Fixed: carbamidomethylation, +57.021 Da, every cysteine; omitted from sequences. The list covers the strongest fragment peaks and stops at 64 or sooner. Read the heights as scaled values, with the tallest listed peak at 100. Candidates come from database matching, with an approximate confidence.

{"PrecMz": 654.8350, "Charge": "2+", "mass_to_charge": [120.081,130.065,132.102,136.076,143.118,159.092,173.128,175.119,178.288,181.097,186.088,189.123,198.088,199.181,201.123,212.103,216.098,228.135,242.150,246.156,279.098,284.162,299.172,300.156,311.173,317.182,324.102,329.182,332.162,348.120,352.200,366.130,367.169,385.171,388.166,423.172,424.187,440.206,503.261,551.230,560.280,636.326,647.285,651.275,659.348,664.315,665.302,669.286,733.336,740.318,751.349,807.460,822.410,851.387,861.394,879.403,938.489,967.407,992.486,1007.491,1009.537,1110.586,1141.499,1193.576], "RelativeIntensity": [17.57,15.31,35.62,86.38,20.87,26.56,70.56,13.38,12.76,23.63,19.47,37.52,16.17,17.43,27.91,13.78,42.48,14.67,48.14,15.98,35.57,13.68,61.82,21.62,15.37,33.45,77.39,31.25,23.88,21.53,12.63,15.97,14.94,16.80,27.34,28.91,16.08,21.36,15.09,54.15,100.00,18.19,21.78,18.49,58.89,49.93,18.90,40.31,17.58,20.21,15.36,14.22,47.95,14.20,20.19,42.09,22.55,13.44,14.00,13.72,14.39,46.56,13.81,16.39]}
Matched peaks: y(1) 132.102, y(2) 189.123, y(3) 317.182, b(2) 324.102, b(3) 423.172, b(4) 551.230, b(5) 664.315, b(6) 751.349, b(7) 879.403, b(8) 992.486, y(3)-H2O 299.172, y(3)-NH3 300.156, b(5)-NH3 647.285, b(6)-H2O 733.336, b(7)-H2O 861.394, internal-QLS-H2O 311.173, internal-QLS 329.182, internal-CVQ 388.166, immonium Y 136.076
Candidate peptides:
  YCVQLSQIQGL (prob. 0.99)
Modifications: only the fixed ones; Formula: C57H93N15O18S; Calculated mass: 1307.6544 Da

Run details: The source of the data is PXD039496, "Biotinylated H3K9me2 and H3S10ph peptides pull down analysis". Source species: Mus musculus. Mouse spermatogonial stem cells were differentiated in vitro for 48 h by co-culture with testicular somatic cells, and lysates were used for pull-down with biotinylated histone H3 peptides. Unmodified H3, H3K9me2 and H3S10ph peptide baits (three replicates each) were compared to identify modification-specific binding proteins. Recorded for this sample: strain: EGFP-SSC cell line; material: spermatogonial stem cell lysate; time: 48 h differentiation co-culture; extract: biotin-streptavidin peptide pull-down, on-bead digest. Protease: trypsin. Analysis was carried out on Orbitrap Fusion Lumos. Charge deconvolution was applied to those fragments whose charge was readable.